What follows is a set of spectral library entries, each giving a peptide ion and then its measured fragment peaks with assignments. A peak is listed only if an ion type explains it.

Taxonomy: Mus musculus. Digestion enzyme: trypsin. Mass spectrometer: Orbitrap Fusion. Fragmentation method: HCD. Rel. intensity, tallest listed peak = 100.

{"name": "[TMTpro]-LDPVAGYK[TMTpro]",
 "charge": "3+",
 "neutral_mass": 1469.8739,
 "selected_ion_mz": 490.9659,
 "MZ": [533.327, 451.321, 136.076, 630.380, 418.300, 671.407, 742.445, 305.215, 614.385, 729.449, 390.305, 701.453, 857.507, 800.482],
 "h": [100, 58, 46, 38, 26, 21, 19, 12, 11, 11, 8, 7, 5, 2],
 "ann": ["b2", "y1", "immonium Y", "b3", "b1", "y3", "y4", "whole tag", "y2", "b4", "a1", "a4", "b6", "b5"]}
Match probability: 99%

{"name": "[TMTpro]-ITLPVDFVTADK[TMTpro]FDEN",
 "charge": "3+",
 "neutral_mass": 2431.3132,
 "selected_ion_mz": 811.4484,
 "MZ": [632.433, 943.580, 120.081, 312.156, 519.348, 418.300, 305.216, 1090.650, 828.552, 1243.616, 244.093, 614.424, 245.078, 501.340, 1071.534, 720.428],
 "h": [100, 76, 57, 53, 23, 21, 19, 16, 14, 12, 11, 10, 9, 9, 8, 7],
 "ann": ["b3", "b6", "immonium F", "PVD internal", "b2", "b1", "whole tag", "b7", "b5", "y8", "y2-H2O", "b3-H2O", "y2-NH3", "b2-H2O", "y6", "TADK[TMTpro] internal"]}
Match probability: 99%

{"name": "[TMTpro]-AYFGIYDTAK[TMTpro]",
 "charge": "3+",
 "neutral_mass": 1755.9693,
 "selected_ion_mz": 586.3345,
 "MZ": [743.407, 451.322, 136.076, 856.492, 539.317, 522.359, 376.254, 120.081, 828.496, 686.385, 623.407, 305.215, 738.432, 279.098, 901.504, 720.423, 658.388, 348.258, 217.082, 251.104, 360.716, 173.093],
 "h": [100, 91, 76, 36, 29, 27, 22, 19, 18, 15, 15, 11, 11, 10, 8, 7, 5, 5, 5, 4, 4, 3],
 "ann": ["b4", "y1", "immonium Y", "b5", "b2", "y2", "b1", "immonium F", "a5", "b3", "y3", "whole tag", "y4", "YD internal", "y5", "y4-H2O", "a3", "a1", "DT internal", "YD-CO internal", "y4-H2O²⁺", "TA internal"]}
Match probability: 99%

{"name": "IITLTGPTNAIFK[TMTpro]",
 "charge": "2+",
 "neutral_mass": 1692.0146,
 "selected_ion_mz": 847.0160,
 "MZ": [598.390, 451.321, 711.475, 310.213, 227.175, 199.180, 328.223, 1152.681, 1094.655, 215.139, 782.512, 1151.678, 187.144, 384.188, 298.176, 896.555, 316.187, 1252.724, 305.215, 197.128, 313.151, 423.297, 254.150, 1134.657, 256.129, 272.161, 429.272, 171.113, 997.602, 155.081, 238.119, 181.097, 199.108, 373.209, 1235.710, 186.087],
 "h": [100, 52, 40, 33, 29, 28, 25, 19, 19, 19, 18, 18, 14, 13, 13, 12, 10, 9, 8, 7, 6, 5, 5, 5, 4, 4, 4, 4, 3, 3, 3, 3, 3, 3, 3, 3],
 "ann": ["y2", "y1", "y3", "b3-H2O", "b2", "a2", "b3", "y8 13C", "y7", "IT internal", "y4", "y8", "IT-CO internal", "PTNA internal", "TLT-H2O internal", "y5", "TLT internal", "y9", "whole tag", "IT-H2O internal", "PTN internal", "b4-H2O", "LTG-H2O internal", "y8-NH3", "TGP internal", "LTG internal", "ITLT internal", "PT-CO internal", "y6", "GP internal", "TGP-H2O internal", "PT-H2O internal", "PT internal", "TLTG internal", "y9-NH3", "NA internal"]}
Match probability: 99%

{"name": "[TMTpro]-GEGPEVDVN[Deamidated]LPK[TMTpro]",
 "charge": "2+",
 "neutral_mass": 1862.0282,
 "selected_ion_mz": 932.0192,
 "MZ": [548.376, 1202.591, 988.495, 661.459, 1315.678, 774.397, 451.322, 491.280, 873.468, 305.217, 923.025, 875.558, 990.584, 548.303, 1087.565, 362.238],
 "h": [100, 74, 42, 39, 35, 32, 27, 25, 25, 22, 15, 15, 15, 13, 13, 11],
 "ann": ["y2", "b9", "b7", "y3", "b10", "b5", "y1", "b2", "b6", "whole tag", "p-H2O²⁺", "y5", "y6", "b3", "b8", "b1"]}
Match probability: 99%